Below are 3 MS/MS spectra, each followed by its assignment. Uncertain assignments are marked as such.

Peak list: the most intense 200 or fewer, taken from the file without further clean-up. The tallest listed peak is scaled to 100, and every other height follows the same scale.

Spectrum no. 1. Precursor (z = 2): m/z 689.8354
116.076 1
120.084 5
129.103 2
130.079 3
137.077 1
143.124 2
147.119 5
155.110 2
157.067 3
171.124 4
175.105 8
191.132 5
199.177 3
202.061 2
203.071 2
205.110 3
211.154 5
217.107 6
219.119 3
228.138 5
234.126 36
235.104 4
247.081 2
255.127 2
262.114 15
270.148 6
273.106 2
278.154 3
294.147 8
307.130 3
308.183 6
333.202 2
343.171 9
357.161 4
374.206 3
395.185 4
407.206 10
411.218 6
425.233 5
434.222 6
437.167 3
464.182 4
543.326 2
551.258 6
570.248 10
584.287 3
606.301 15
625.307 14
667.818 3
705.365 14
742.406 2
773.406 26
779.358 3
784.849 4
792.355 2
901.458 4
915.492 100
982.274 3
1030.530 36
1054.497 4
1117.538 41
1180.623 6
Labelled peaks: no ion series assigned
Best candidate: unidentified

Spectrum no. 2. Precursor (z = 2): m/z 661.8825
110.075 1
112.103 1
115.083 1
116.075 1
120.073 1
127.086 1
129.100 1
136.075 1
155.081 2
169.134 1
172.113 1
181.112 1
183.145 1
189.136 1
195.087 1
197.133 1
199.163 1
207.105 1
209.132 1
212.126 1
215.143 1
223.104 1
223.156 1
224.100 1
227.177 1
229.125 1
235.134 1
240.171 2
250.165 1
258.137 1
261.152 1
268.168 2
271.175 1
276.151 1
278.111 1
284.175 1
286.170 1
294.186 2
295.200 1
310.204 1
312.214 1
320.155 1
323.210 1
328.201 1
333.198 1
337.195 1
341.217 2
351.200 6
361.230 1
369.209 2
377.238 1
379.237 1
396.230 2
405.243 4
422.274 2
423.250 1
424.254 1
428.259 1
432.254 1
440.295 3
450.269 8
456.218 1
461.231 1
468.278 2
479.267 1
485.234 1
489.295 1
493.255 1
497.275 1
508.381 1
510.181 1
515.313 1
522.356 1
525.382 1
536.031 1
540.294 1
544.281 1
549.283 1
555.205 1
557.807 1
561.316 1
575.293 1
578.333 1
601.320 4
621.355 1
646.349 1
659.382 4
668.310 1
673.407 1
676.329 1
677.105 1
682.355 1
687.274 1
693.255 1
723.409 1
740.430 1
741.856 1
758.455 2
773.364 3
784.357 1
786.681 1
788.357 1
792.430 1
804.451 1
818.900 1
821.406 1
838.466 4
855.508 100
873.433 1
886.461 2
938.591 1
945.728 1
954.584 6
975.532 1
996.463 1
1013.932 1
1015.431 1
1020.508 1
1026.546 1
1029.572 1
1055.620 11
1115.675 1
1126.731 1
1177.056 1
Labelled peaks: 189.136 is y1, 659.382 is y7, 758.455 is y8, 855.508 is y9, 428.259 is y9++, 954.584 is y10, 1055.620 is y11, 155.081 is b2, 268.168 is b3, 369.209 is b4, 468.278 is b5, 172.113 is y1-NH3, 229.125 is y2-NH3, 740.430 is y8-H2O, 838.466 is y9-NH3, 351.200 is b4-H2O, 450.269 is b5-H2O, 127.086 is a2, 240.171 is a3, 341.217 is a4, 215.143 is IT internal, 396.230 is PVGAA internal, 497.275 is PVGAAT internal
Best candidate: GPITVPVGAATLGR(me)
Reliability: doubtful

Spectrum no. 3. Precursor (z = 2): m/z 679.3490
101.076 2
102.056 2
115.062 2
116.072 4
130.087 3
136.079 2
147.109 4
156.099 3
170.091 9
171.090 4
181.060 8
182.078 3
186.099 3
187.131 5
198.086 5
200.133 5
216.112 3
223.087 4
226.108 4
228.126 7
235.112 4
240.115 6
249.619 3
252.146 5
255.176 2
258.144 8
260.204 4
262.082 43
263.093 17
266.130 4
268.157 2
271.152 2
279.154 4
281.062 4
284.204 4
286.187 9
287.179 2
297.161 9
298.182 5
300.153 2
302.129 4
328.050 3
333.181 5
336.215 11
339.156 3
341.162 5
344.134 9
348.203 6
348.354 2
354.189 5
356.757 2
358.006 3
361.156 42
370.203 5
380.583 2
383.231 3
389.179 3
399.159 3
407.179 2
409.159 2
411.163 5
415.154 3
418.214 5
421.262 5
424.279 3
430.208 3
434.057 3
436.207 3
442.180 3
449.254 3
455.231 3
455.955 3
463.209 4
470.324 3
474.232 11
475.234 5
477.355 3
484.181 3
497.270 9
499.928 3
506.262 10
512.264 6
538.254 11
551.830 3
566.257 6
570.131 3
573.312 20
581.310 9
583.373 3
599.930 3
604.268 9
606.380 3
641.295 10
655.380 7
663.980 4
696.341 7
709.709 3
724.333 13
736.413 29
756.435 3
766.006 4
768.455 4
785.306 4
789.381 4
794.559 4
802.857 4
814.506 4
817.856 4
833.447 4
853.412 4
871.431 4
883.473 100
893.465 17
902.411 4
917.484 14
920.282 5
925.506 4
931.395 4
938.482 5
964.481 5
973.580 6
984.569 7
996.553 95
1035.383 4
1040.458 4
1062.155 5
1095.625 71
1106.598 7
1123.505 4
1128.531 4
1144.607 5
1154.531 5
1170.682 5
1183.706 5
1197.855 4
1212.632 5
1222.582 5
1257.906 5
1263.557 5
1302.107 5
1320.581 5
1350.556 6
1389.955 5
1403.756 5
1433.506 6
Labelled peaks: 147.109 is y1, 287.179 is y5++, 736.413 is y6, 883.473 is y7, 996.553 is y8, 1095.625 is y9, 262.082 is b2, 361.156 is b3, 474.232 is b4, 130.087 is y1-NH3, 258.144 is y2-NH3, 198.086 is b2-CH4SO, 297.161 is b3-CH4SO, 344.134 is b3-NH3, 604.268 is b5-NH3, 136.079 is immonium Y, 475.234 is b4 13C
Best candidate: NM(ox)VLFYNLAQK as its M+1 isotope
Reliability: confident
PTMs: oxidation on M2
Molecular formula: C62H97N15O17S

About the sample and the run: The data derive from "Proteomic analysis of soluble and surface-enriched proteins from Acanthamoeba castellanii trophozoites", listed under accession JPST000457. Experimental condition: organism: Acanthamoeba castellanii; material: trophozoite cells; method: SDS-PAGE gel bands, nanoESI LC-MS/MS. Digestion of the proteins employed trypsin.